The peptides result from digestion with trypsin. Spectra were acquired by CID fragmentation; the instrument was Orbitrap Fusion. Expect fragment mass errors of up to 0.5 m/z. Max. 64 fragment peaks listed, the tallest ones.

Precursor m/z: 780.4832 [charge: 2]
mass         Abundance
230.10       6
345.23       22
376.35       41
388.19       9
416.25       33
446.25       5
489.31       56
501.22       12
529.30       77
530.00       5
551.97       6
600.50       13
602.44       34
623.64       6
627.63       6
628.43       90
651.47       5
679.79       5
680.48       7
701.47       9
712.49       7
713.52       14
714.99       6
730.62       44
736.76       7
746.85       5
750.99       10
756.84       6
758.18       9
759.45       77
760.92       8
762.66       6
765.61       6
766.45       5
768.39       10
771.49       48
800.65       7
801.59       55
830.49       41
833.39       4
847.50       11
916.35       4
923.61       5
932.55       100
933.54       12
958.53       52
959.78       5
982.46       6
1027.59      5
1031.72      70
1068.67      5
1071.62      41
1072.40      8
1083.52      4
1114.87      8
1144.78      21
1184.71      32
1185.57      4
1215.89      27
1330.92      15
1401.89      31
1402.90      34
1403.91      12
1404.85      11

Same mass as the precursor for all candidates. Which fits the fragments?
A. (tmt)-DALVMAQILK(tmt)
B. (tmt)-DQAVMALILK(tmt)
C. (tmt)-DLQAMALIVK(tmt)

(tmt)-DALVMAQILK(tmt), option A. b and y ions that find a matching peak: 18 for A, 8 for B and 6 for C.

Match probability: 99%
Peak labels: 376.35 (y1), 489.31 (y2), 602.44 (y3), 730.62 (y4), 801.59 (y5), 932.55 (y6), 1031.72 (y7), 1144.78 (y8), 1215.89 (y9), 345.23 (b1), 416.25 (b2), 529.30 (b3), 628.43 (b4), 759.45 (b5), 830.49 (b6), 958.53 (b7), 1071.62 (b8), 1184.71 (b9), 712.49 (y4-H2O), 713.52 (y4-NH3), 388.19 (a2), 501.22 (a3), 600.50 (a4), 771.49 (precursor-H2O++), 933.54 (y6 M+1), 1185.57 (b9 M+1)